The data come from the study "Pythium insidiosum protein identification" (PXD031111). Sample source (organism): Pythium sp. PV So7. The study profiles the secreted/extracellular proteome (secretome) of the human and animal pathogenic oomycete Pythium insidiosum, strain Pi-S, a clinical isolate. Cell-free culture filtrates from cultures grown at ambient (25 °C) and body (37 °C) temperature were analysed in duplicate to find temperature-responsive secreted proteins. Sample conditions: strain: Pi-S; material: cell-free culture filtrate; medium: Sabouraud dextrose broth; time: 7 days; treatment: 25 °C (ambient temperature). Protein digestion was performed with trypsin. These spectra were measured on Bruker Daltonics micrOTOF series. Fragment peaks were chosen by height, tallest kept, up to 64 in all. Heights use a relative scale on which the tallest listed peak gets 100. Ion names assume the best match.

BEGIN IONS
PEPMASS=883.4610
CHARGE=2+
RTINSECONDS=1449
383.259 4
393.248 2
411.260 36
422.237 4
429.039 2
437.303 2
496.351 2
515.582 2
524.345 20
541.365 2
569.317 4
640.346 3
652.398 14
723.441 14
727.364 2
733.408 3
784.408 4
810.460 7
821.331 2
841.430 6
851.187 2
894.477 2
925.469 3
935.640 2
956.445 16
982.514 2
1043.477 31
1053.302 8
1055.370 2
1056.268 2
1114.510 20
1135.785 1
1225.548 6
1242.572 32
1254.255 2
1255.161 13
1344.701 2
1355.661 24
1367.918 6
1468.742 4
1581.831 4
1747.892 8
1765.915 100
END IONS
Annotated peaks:
393.248,b_4-H2O
411.260,b_4
422.237,y_4
496.351,a_5
524.345,b_5
569.317,y_5
640.346,y_6
652.398,b_6
723.441,b_7
727.364,y_7
784.408,y_8
810.460,b_8
841.430,y_9
956.445,y_10
982.514,b_10
1043.477,y_11
1114.510,y_12
1225.548,y_13-NH3
1242.572,y_13
1344.701,b_14
1355.661,y_14
1468.742,y_15
1581.831,y_16
1765.915,precursor
ID: SPIIIQASN(+0.98)GGSAFFAGK
Probability correct: 0.99
Modifications: deamidation on N9
Formula: C80H124N20O25
Precursor error: +1.6 ppm
Explained intensity: 85%
Observed mass: 1764.907 Da
Stretches of unproven order: S1-P2, F15-K18